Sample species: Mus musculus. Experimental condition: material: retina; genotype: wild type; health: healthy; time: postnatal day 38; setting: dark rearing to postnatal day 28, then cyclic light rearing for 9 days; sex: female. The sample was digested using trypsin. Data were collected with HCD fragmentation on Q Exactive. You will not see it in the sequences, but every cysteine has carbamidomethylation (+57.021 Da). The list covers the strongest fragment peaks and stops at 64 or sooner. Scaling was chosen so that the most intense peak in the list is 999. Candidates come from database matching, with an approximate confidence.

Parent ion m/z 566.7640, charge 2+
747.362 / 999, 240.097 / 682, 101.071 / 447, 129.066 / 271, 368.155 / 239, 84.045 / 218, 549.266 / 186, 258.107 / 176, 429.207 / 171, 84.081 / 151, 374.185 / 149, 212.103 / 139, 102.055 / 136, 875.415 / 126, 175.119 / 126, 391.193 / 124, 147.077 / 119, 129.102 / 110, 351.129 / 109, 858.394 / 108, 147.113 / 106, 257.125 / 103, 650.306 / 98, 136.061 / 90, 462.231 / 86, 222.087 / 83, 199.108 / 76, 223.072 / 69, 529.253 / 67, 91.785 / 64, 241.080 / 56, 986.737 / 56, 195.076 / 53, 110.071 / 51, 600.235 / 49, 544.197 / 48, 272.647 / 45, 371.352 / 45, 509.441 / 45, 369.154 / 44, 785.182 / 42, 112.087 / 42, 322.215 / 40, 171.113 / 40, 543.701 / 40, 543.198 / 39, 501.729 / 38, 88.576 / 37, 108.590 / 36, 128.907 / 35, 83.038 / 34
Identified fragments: Imm-E-18 84.045; Imm-Q 101.071; a1 102.055; Imm-R-17 112.087; int(PT-28) 171.113; y1 175.119; int(PT) 199.108; b2-18 240.097; b2-17 241.080; int(QQ) 257.125; b2 258.107; b3-18 368.155; y7^2 374.185; y3 391.193; y8-18^2 429.207; y4 462.231; y5 549.266; y6 650.306; y7 747.362; y8-17 858.394; y8 875.415
Putative peptide: EQQPTSASER (99%)
Theoretical neutral mass: 1131.5156 Da
Intensity explained: 67%
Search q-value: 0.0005
Protein: Nucleoprotein TPR (Tpr, F6ZDS4)
Location: 2124-2133
Order not shown by the fragments: E1-Q2, S8-E9